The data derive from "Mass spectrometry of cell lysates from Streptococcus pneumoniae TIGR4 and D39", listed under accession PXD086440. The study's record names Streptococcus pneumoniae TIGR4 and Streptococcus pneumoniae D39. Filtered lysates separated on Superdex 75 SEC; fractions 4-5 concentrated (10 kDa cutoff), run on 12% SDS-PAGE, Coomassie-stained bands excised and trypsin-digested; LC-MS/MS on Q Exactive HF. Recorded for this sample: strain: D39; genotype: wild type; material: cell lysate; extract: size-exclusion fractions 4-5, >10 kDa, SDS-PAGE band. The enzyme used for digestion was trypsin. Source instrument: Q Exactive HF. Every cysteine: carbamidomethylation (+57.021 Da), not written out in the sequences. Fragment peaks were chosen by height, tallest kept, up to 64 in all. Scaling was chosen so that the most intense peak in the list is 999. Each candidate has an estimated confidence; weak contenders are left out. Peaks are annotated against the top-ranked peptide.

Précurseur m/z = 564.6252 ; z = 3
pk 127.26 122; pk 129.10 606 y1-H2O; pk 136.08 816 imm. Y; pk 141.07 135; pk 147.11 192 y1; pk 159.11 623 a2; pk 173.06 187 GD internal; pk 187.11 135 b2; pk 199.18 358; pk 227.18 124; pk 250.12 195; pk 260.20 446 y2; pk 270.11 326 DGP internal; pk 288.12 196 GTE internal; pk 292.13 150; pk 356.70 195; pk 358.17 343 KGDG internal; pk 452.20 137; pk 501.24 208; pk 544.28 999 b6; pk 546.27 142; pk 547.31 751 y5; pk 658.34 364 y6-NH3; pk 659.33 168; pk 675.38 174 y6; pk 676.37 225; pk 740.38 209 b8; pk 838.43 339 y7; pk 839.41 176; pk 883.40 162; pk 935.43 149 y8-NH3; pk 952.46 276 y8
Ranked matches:
1) SVKGDGPVNYQGTEIK 0.99
Calculated mass: 1690.8526 Da; Intensity explained: 74%; From protein: Lysine--tRNA ligase (lysS, Q04LI2); Observed mass: 1690.854 Da; Residues the ladder does not order: S1-V2, K3-G6, P7-V8, G12-E14